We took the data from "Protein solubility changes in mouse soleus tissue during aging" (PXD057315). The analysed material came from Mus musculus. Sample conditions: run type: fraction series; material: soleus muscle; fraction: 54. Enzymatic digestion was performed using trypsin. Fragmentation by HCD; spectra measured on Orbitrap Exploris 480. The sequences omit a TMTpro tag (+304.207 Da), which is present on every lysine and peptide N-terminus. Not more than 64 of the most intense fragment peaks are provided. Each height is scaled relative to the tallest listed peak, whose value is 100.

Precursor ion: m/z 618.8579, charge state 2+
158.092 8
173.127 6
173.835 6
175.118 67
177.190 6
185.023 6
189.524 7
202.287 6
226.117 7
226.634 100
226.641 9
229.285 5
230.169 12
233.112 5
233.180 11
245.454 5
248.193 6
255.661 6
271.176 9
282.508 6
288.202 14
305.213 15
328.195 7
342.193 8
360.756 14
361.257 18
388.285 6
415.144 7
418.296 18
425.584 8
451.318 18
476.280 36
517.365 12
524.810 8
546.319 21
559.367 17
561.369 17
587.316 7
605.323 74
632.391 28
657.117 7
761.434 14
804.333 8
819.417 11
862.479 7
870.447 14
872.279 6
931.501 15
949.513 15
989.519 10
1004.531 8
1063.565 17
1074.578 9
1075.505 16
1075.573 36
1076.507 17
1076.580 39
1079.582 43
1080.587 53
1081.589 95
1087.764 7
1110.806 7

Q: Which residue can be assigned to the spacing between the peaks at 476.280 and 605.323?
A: A residue mass of 129.043, that of glutamate (E), matches the observed gap of 129.043.

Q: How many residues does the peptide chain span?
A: Residue count: 8.

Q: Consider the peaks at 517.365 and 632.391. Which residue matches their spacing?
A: They sit 115.026 apart, and that matches aspartate (D) (residue mass 115.027).

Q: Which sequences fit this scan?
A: LVDETSIR, confident

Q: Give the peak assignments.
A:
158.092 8 y1-NH3
173.127 6 ?
173.835 6 ?
175.118 67 y1
177.190 6 ?
185.023 6 ?
189.524 7 ?
202.287 6 ?
226.117 7 ?
226.634 100 ?
226.641 9 ?
229.285 5 ?
230.169 12 ?
233.112 5 ?
233.180 11 ?
245.454 5 ?
248.193 6 ?
255.661 6 ?
271.176 9 y2-NH3
282.508 6 ?
288.202 14 y2
305.213 15 whole tag
328.195 7 ?
342.193 8 ?
360.756 14 ?
361.257 18 ?
388.285 6 ?
415.144 7 ?
418.296 18 b1
425.584 8 ?
451.318 18 ?
476.280 36 y4
517.365 12 b2
524.810 8 ?
546.319 21 ?
559.367 17 ?
561.369 17 ?
587.316 7 y5-H2O
605.323 74 y5
632.391 28 b3
657.117 7 ?
761.434 14 b4
804.333 8 ?
819.417 11 y7
862.479 7 b5
870.447 14 ?
872.279 6 ?
931.501 15 b6-H2O
949.513 15 b6
989.519 10 ?
1004.531 8 ?
1063.565 17 ?
1074.578 9 ?
1075.505 16 ?
1075.573 36 ?
1076.507 17 ?
1076.580 39 ?
1079.582 43 ?
1080.587 53 ?
1081.589 95 ?
1087.764 7 ?
1110.806 7 ?